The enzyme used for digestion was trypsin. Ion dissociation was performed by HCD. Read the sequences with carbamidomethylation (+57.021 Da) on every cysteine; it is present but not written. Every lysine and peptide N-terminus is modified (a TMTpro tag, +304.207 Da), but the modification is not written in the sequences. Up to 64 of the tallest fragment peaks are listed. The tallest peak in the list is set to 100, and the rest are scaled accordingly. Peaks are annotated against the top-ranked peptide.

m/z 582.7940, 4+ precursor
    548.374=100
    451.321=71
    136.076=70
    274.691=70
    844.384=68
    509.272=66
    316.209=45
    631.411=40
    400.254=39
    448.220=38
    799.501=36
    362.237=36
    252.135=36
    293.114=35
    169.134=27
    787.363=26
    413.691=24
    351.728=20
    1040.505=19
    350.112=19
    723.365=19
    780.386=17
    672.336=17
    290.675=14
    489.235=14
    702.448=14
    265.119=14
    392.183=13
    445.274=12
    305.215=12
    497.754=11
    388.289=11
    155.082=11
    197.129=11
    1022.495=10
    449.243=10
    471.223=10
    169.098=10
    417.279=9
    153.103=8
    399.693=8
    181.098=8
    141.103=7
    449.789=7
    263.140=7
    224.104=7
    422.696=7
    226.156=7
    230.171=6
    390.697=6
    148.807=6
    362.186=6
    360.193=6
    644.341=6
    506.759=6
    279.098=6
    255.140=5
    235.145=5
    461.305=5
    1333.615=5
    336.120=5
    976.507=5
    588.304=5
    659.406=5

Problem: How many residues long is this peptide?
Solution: The peptide is 15 residues long.

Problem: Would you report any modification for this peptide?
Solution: Yes: oxidation on M2 and phosphorylation on T13.

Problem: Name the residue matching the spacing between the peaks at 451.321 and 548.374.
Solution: gap=97.053; residue=proline (P); residue mass=97.053

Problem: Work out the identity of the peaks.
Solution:
Y immonium	136.08
int(PA-28)	141.10
int(GP)	155.08
int(PA)	169.10
int(PV-28)	169.13
int(PV)	197.13
int(VY-28)	235.15
int(VY)	263.14
int(YE-28)	265.12
y2^2	274.69
int(YD)	279.10
int(YE)	293.11
cleaved tag	305.22
y3-98^2	316.21
int(YDG)	336.12
int(PAT(ph))	350.11
y4-98^2	351.73
int(PVY)	360.19
b1	362.24
int(VYE)	392.18
y5-98^2	400.25
b2-64	445.27
y5^2	449.24
y6-98^2	449.79
y1	451.32
int(PVYE)	489.24
b2	509.27
y2	548.37
int(PVYEV)	588.30
y3-98	631.41
a3	644.34
b3	672.34
y4-98	702.45
b4-64	723.37
b5-64	780.39
b4	787.36
y5-98	799.50
b5	844.38
b7-64	976.51
b7-18	1022.50
b7	1040.51

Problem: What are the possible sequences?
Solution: GM(ox)YDGPVYEVPAT(ph)PK
Probability: 0.99
Close rivals: nothing close

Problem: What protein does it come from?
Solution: Dihydropyrimidinase-related protein 1 (Crmp1, P97427), residues 497 to 511.